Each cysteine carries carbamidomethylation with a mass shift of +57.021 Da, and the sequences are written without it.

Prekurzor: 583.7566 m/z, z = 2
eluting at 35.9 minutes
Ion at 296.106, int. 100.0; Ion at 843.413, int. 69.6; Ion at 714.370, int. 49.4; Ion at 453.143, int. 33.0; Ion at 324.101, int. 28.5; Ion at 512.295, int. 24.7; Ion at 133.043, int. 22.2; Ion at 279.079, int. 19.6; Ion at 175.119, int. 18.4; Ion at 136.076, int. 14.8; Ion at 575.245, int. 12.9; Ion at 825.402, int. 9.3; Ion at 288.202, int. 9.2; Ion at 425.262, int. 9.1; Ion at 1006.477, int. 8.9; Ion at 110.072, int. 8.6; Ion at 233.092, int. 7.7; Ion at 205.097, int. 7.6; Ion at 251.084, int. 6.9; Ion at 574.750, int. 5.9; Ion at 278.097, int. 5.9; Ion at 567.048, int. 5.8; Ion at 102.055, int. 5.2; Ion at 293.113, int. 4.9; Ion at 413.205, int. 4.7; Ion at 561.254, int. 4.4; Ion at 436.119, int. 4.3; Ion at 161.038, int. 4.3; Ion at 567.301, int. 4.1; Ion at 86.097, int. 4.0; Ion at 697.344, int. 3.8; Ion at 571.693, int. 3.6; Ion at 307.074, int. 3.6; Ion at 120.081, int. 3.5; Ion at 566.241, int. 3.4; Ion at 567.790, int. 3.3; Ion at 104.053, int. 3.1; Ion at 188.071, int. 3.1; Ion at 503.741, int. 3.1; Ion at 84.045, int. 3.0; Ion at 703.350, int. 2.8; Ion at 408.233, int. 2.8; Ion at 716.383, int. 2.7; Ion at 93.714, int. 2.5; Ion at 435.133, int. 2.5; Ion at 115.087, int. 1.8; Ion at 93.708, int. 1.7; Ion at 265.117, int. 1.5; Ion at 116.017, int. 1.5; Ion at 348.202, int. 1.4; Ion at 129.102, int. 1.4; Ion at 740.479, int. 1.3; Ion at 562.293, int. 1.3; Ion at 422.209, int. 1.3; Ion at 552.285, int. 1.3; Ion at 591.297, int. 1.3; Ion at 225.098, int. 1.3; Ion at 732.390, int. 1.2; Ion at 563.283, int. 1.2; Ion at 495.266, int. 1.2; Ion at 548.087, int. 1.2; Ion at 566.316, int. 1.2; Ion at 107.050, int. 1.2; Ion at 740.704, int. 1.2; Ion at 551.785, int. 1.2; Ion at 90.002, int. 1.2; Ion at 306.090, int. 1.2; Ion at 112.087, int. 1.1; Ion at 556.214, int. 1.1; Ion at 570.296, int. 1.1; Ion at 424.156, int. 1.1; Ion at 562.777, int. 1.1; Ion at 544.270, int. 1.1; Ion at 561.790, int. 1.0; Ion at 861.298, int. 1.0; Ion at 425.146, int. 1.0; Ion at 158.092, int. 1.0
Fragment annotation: {"175.119": "y1", "288.202": "y2", "425.262": "y3", "512.295": "y4", "714.370": "y6", "843.413": "y7", "422.209": "y7^2", "1006.477": "y8", "503.741": "y8^2", "324.101": "b2", "453.143": "b3", "158.092": "y1-NH3", "408.233": "y3-NH3", "495.266": "y4-NH3", "697.344": "y6-NH3", "825.402": "y7-H2O", "413.205": "y7-H2O^2", "306.090": "b2-H2O", "435.133": "b3-H2O", "861.298": "b7-H2O", "133.043": "a1", "296.106": "a2", "425.146": "a3", "574.750": "parent-H2O^2", "575.245": "parent-NH3^2", "225.098": "SH internal", "265.117": "YE-CO internal", "293.113": "YE internal", "424.156": "YEM internal", "84.045": "immonium E-H2O", "86.097": "immonium L/I", "102.055": "immonium E", "104.053": "immonium M", "110.072": "immonium H", "112.087": "immonium R-NH3", "136.076": "immonium Y"}
Ranked matches:
- CYEMASHLR (confidence 0.99)
PTMs: only the fixed ones
Calculated monoisotopic mass: 1165.5008 Da
Error: -1.9 ppm
Matched intensity: 79%
Bond coverage: 7 of 8
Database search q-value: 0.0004
Protein: Profilin-1 (PFN1, P07737)
Protein positions: 128-136
Residues the ladder does not order: M4-A5

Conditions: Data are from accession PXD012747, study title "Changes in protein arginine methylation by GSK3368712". The biological material was derived from Homo sapiens. Cleavage enzyme: trypsin. Peptides were fragmented with HCD.